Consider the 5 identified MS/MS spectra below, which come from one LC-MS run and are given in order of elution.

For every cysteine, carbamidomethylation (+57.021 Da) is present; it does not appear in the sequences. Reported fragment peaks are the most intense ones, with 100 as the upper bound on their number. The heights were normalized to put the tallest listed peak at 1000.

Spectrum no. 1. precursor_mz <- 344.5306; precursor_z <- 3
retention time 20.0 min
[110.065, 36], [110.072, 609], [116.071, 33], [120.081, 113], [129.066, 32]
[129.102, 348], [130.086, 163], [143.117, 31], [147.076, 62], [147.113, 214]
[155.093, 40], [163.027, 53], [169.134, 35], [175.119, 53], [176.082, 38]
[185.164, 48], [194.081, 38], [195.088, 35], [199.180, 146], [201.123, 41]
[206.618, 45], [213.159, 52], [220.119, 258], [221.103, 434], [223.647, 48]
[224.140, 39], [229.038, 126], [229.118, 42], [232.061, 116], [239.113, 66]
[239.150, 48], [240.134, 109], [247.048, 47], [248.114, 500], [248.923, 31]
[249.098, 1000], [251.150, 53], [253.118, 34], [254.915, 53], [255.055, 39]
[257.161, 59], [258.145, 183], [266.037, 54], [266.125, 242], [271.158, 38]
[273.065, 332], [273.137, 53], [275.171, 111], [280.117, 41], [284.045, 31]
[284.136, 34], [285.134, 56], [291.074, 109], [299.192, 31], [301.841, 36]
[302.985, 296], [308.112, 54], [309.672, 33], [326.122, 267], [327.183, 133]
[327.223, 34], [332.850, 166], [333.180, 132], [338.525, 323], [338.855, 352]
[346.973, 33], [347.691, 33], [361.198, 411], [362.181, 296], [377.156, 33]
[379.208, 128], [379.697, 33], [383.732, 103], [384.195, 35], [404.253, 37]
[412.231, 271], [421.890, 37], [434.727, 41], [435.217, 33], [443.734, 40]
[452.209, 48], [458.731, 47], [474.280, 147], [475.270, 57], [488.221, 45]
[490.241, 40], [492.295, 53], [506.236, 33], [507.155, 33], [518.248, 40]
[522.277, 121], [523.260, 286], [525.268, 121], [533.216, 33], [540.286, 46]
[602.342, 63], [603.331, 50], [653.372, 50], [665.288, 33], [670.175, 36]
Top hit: QHLLQHQK
Match confidence: 99%
Calculated monoisotopic mass: 1030.5672 Da; Mass error: +2.7 ppm
Matched peaks: 110.07 -> imm. H; 129.10 -> y1-H2O; 130.09 -> y1-NH3; 147.11 -> y1; 206.62 -> y3^2; 248.11 -> b2-H2O; 249.10 -> b2-NH3; 251.15 -> internal HL; 257.16 -> y2-H2O; 258.15 -> y2-NH3; 266.13 -> b2; 275.17 -> y2; 301.84 -> y7^3; 338.53 -> precursor-H2O^3; 338.86 -> precursor-NH3^3; 361.20 -> b3-H2O; 362.18 -> b3-NH3; 379.21 -> b3; 383.73 -> y6^2; 412.23 -> y3; 434.73 -> b7-NH3^2; 474.28 -> b4-H2O; 475.27 -> b4-NH3; 492.30 -> b4; 522.28 -> y4-H2O; 523.26 -> y4-NH3; 540.29 -> y4; 602.34 -> b5-H2O; 653.37 -> y5

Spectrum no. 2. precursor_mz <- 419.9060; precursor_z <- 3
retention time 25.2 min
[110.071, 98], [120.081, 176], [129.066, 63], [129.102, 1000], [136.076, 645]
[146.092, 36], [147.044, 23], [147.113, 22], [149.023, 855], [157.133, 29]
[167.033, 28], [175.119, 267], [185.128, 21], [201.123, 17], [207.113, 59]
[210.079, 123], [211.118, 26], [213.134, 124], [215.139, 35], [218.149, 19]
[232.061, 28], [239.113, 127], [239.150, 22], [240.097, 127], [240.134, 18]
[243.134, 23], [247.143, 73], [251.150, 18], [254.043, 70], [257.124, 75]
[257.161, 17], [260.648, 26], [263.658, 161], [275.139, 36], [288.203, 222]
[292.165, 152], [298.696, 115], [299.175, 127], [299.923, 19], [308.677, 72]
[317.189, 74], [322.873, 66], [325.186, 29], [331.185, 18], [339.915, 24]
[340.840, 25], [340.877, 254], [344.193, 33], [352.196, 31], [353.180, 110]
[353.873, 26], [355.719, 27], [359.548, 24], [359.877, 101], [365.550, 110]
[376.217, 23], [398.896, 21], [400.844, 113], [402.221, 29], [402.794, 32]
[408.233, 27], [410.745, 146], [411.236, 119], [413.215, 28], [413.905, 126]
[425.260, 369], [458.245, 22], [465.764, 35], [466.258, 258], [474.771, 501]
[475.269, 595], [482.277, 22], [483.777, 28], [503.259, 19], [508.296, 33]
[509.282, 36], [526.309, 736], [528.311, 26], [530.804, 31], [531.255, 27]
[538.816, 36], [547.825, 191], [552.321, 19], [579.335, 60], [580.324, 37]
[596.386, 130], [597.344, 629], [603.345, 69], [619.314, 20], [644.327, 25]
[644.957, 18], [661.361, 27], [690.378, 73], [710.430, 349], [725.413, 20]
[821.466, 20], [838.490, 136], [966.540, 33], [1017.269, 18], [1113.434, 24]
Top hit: YKQQLATHLR
Match confidence: 99%
Calculated monoisotopic mass: 1256.6990 Da; Mass error: -2.2 ppm
Matched peaks: 110.07 -> imm. H; 136.08 -> imm. Y; 157.13 -> internal LA-CO; 175.12 -> y1; 185.13 -> internal LA; 211.12 -> internal TH-CO; 213.13 -> y3^2; 239.11 -> internal TH; 251.15 -> internal HL; 257.12 -> internal QQ; 257.16 -> internal KQ; 263.66 -> y4^2; 275.14 -> b2-NH3; 288.20 -> y2; 292.17 -> b2; 299.18 -> y5^2; 331.19 -> b5^2; 352.20 -> internal THL; 355.72 -> y6^2; 365.55 -> y9^3; 408.23 -> y3-NH3; 410.75 -> y7-H2O^2; 411.24 -> y7-NH3^2; 413.91 -> precursor-H2O^3; 425.26 -> y3; 474.77 -> y8-H2O^2; 475.27 -> y8-NH3^2; 483.78 -> y8^2; 508.30 -> y4-H2O; 509.28 -> y4-NH3; 526.31 -> y4; 531.26 -> b4-NH3; 538.82 -> y9-H2O^2; 547.83 -> y9^2; 579.34 -> y5-H2O; 580.32 -> y5-NH3; 597.34 -> y5; 661.36 -> b5; 710.43 -> y6; 821.47 -> y7-NH3; 838.49 -> y7; 966.54 -> y8

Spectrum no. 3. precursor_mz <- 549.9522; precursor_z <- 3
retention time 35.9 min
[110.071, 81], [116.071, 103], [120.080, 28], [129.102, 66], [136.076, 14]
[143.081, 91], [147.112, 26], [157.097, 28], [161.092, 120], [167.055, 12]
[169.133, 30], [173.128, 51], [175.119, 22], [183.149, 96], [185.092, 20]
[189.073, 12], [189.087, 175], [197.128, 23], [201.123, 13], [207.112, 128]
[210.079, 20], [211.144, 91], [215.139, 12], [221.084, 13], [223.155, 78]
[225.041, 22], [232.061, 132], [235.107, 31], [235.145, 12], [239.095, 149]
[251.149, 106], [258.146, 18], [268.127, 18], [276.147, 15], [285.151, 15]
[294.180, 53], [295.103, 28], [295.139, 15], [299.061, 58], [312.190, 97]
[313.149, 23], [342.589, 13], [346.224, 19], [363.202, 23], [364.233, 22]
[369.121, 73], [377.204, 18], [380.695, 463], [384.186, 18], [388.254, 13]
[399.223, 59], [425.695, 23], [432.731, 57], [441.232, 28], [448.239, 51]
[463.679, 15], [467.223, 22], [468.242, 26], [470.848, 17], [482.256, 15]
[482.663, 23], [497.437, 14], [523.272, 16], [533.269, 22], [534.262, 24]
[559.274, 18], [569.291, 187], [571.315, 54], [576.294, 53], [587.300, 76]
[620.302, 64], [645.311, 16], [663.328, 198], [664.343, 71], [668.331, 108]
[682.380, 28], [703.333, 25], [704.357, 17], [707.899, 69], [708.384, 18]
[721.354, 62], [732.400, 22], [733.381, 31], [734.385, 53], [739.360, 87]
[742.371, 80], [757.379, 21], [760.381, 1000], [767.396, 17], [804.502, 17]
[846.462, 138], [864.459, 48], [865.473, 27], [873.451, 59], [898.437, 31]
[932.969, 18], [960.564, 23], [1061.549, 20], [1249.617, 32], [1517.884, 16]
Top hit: STPLTSSTLPSQATEK
Match confidence: 99%
Calculated monoisotopic mass: 1646.8363 Da; Mass error: -0.9 ppm
Matched peaks: 129.10 -> y1-H2O; 147.11 -> y1; 157.10 -> internal PS-CO; 161.09 -> a2; 183.15 -> internal PL-CO; 185.09 -> internal PS; 189.09 -> b2; 197.13 -> internal LT-H2O; 211.14 -> internal PL; 215.14 -> internal LT; 258.15 -> a3; 268.13 -> b3-H2O; 294.18 -> internal TPL-H2O; 295.14 -> internal PSQ-H2O; 312.19 -> internal TPL; 313.15 -> internal PSQ; 377.20 -> y3; 380.70 -> y7^2; 384.19 -> internal PSQA; 399.22 -> b4; 448.24 -> y4; 482.26 -> b5-H2O; 559.27 -> y5-NH3; 569.29 -> b6-H2O; 576.29 -> y5; 587.30 -> b6; 645.31 -> y6-H2O; 663.33 -> y6; 742.37 -> y7-H2O; 757.38 -> b8-H2O; 760.38 -> y7; 1061.55 -> y10; 1249.62 -> y12

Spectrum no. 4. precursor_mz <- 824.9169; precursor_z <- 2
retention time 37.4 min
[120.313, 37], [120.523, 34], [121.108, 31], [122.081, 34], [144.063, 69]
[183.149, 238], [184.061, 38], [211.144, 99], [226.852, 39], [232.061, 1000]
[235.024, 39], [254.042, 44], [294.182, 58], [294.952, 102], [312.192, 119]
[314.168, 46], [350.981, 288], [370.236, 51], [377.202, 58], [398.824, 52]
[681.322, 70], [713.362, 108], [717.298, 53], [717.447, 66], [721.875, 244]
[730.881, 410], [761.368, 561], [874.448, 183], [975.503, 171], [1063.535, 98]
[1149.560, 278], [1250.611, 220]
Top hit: STPLTSSTLPSQ(deam)ATEK
Match confidence: 90%
Calculated monoisotopic mass: 1647.8203 Da; Mass error: -0.6 ppm
Matched peaks: 183.15 -> internal PL-CO; 211.14 -> internal PL; 294.18 -> internal TPL-H2O; 312.19 -> internal TPL; 377.20 -> y3; 721.88 -> y14-H2O^2; 730.88 -> y14^2; 761.37 -> y7; 874.45 -> y8; 975.50 -> y9; 1149.56 -> y11; 1250.61 -> y12

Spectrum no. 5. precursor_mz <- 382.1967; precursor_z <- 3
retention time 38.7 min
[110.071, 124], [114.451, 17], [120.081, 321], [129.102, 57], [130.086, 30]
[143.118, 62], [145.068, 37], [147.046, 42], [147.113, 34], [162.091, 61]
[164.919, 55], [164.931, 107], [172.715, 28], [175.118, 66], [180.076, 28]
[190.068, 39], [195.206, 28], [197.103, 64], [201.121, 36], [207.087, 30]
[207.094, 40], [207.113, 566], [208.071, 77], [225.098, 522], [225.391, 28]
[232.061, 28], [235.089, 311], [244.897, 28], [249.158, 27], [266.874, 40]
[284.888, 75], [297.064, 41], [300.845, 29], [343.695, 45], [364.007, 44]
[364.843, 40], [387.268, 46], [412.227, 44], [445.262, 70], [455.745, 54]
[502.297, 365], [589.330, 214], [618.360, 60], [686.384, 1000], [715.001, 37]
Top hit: SFSHPSDLVR
Match confidence: 99%
Calculated monoisotopic mass: 1143.5673 Da; Mass error: +0.9 ppm
Matched peaks: 110.07 -> imm. H; 120.08 -> imm. F; 175.12 -> y1; 197.10 -> internal SH-CO; 207.09 -> internal SH-H2O; 207.11 -> a2; 225.10 -> internal SH; 343.70 -> y6^2; 387.27 -> y3; 412.23 -> y7^2; 455.75 -> y8^2; 502.30 -> y4; 589.33 -> y5; 686.38 -> y6

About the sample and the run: The specimen is from Homo sapiens. For digestion, trypsin was used. Precursor fragmentation: HCD.